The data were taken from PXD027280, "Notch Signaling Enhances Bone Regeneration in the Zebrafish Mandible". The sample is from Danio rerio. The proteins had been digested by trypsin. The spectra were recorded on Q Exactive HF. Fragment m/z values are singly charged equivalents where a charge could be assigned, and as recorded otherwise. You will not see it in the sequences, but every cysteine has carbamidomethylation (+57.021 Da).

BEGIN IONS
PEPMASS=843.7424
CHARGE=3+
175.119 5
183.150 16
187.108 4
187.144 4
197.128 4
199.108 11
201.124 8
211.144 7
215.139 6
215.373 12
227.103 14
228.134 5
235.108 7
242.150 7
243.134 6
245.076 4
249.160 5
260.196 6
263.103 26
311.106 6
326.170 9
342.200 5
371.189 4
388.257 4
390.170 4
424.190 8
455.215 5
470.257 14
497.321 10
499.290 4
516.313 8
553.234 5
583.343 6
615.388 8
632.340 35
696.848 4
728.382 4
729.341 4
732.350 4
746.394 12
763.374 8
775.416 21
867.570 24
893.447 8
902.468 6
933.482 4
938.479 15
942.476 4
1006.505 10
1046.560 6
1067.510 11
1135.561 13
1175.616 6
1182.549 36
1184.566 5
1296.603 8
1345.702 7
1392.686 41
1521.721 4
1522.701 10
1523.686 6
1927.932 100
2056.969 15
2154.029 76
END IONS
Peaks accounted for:
mz,ion
632.340,y6
902.468,y9
1927.932,y17
2056.969,y18
2154.029,y19
263.103,b2
728.382,y7-H2O
235.108,a2
183.150,internal LP-CO
199.108,internal PE-CO
211.144,internal LP
227.103,internal PE
326.170,internal DLP
455.215,internal DLPE
Sequences that fit:
#1 FDLPEPEAYRDFFGVNPPSGFK [0.90]
Modifications: none; Elemental formula: C120H165N27O34; Monoisotopic mass: 2528.2012 Da; Error: +1.6 ppm; Explained intensity: 43%; Bonds covered: 6 of 21; From protein: Uncharacterized protein wu:fc22b06 (wu:fc22b06, A0AC58IHX6); Residues: 797-818; Taxon: Danio rerio; Order taken from the database: F1-D2, P6-F13, G14-N16, P17-K22